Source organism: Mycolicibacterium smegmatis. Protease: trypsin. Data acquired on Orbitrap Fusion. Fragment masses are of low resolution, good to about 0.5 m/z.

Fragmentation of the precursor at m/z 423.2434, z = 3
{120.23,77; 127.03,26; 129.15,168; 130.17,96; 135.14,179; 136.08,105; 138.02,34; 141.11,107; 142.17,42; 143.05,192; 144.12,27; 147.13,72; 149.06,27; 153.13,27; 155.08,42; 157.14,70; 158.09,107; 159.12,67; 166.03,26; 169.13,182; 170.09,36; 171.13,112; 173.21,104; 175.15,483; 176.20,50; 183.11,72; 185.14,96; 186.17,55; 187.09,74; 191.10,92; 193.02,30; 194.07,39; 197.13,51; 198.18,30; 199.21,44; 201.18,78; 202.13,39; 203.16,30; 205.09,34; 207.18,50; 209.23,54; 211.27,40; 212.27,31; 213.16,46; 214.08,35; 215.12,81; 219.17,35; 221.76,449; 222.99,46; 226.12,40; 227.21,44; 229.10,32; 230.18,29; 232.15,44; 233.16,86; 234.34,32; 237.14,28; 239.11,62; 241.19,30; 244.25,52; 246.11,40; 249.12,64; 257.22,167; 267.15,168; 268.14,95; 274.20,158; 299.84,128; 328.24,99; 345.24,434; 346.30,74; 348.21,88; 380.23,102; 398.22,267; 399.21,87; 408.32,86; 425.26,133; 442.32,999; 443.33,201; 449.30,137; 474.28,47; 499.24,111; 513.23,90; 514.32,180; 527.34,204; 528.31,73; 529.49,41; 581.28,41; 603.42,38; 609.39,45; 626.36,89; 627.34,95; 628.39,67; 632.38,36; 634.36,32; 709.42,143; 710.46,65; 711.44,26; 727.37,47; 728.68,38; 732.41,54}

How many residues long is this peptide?
11 residues in total.

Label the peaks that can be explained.
175.15,y1 +R
274.20,y2 +V
345.24,y3 +A
173.21,y3(2+)
442.32,y4 +P
221.76,y4(2+)
398.22,b3 +FLH
527.34,b4 +E
626.36,b5 +V
727.37,b6 +T
158.09,y1-NH3
257.22,y2-NH3
328.24,y3-NH3
425.26,y4-NH3
380.23,b3-H2O
709.42,b6-H2O
233.16,a2
499.24,a4
399.21,b3 isotope
443.33,y4 isotope
528.31,b4 isotope
710.46,b6-H2O isotope

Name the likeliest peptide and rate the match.
FLHEVTVPAVR
Confidence: firm, 99%